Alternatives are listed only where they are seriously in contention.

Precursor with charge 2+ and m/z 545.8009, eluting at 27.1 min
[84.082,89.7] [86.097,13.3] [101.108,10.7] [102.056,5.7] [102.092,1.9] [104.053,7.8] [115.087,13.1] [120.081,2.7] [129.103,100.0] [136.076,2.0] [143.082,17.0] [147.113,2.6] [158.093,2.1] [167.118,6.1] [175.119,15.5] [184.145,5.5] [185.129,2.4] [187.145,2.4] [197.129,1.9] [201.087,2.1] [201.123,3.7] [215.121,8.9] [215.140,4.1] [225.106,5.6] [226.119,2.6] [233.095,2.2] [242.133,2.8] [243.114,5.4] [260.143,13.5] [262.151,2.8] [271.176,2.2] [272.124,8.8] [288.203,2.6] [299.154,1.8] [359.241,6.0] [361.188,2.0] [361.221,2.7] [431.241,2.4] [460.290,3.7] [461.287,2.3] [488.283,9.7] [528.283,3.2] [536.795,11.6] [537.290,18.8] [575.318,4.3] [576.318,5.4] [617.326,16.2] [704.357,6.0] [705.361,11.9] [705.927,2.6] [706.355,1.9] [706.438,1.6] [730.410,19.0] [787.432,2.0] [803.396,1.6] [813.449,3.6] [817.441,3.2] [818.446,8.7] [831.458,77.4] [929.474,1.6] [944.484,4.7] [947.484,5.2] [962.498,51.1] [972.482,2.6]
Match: KMTLEEALR - 99%
PTMs: none; Elemental formula: C46H83N13O15S; Mass error: +1.8 ppm; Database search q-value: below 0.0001; Protein match: Photorhabdus luminescens subsp. laumondii TTO1 complete genome segment 3/17 (plu0624, Q7N8U3); Taxon: Photorhabdus laumondii
Ion assignments: 84.082 is immonium K-NH3 | 86.097 is immonium L/I | 101.108 is a1 | 102.056 is immonium E | 104.053 is immonium M | 158.093 is y1-NH3 | 175.119 is y1 | 185.129 is internal AL | 187.145 is internal TL-CO | 197.129 is internal TL-H2O | 201.087 is internal EA | 215.140 is internal TL | 233.095 is internal MT | 242.133 is b2-H2O | 243.114 is b2-NH3 | 260.143 is b2 | 271.176 is y2-NH3 | 288.203 is y2 | 359.241 is y3 | 361.188 is b3 | 488.283 is y4 | 536.795 is p-H2O²⁺ | 537.290 is p-NH3²⁺ | 617.326 is y5 | 730.410 is y6 | 803.396 is b7 | 813.449 is y7-H2O | 831.458 is y7 | 944.484 is y8-H2O | 962.498 is y8

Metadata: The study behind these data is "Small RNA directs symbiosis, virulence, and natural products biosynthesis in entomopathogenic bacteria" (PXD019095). In terms of species, the sample is from Photorhabdus laumondii. Enzyme: trypsin. MS instrument: Q Exactive.